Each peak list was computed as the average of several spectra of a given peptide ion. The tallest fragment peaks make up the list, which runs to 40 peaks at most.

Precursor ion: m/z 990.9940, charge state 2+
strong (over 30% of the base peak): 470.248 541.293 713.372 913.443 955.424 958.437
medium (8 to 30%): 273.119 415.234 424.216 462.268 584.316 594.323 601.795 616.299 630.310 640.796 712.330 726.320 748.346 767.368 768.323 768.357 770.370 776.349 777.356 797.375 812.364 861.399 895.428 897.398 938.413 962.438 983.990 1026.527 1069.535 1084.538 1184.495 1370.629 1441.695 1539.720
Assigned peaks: {"y7": 630.310, "y8 +H": 767.368, "y10 +GM": 955.424, "y16": 1539.720, "y16 2+": 770.370, "b6": 541.293, "b8 +AT": 713.372, "b10 +EA": 913.443, "b11 +L": 1026.527, "b17 2+": 797.375, "b18 2+ +Q": 861.399, "y15-NH3 2+": 712.330, "b5-H2O": 424.216, "b10-H2O": 895.428}
Peptide: AVAEAVATEALGMHNAGQAGL
Chance of being right: 90%
Formula: C83H137N25O29S; Calculated monoisotopic mass: 1979.9735 Da; Share of listed intensity explained: 48%

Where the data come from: Sample organism: Zea mays. Note that fragmentation was by CID.